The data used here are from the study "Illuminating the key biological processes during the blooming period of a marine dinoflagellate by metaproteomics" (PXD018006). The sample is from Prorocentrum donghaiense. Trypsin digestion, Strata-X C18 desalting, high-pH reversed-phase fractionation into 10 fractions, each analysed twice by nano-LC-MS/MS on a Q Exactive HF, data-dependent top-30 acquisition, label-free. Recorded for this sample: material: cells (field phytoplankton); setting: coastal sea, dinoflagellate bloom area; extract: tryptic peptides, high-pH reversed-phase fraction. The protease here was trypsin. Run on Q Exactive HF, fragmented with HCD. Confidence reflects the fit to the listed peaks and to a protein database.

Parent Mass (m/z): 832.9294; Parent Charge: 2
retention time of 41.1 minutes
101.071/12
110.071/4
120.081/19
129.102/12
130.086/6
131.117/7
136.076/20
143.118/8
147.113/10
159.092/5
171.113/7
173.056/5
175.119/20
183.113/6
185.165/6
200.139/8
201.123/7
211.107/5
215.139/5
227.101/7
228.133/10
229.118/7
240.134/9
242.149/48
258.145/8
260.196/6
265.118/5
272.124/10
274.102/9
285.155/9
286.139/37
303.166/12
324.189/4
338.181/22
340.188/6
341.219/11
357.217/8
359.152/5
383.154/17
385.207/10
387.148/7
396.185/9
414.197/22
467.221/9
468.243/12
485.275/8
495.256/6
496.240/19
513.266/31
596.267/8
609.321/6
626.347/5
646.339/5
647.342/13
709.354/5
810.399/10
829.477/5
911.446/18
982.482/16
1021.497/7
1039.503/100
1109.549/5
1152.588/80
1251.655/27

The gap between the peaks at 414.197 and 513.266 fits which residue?
The gap equals 99.069 and corresponds to valine (V), which has a residue mass of 99.068.

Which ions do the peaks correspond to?
175.119 y1; 338.181 y2; 467.221 y3; 596.267 y4; 709.354 y5; 810.399 y6; 911.446 y7; 982.482 y8; 1039.503 y9; 1152.588 y10; 1251.655 y11; 173.056 b2; 286.139 b3; 414.197 b4; 513.266 b5; 626.347 b6; 1021.497 y9-H2O; 396.185 b4-H2O; 495.256 b5-H2O; 496.240 b5-NH3; 609.321 b6-NH3; 258.145 a3; 143.118 int. IG-CO; 171.113 int. IG; 200.139 int. QV-CO; 201.123 int. DL-CO; 215.139 int. TI; 228.133 int. QV; 229.118 int. DL; 242.149 int. LQ; 341.219 int. LQV; 101.071 imm Q; 136.076 imm Y

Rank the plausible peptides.
GDLQVIGATTIEEYR - 0.99

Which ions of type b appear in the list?
b2, b3, b4, b5 and b6.

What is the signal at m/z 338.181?
m/z: 338.181 | Ion: y2 | Description: the last 2 residues (YR), charge 1+

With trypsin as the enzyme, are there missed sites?
Missed sites: 0.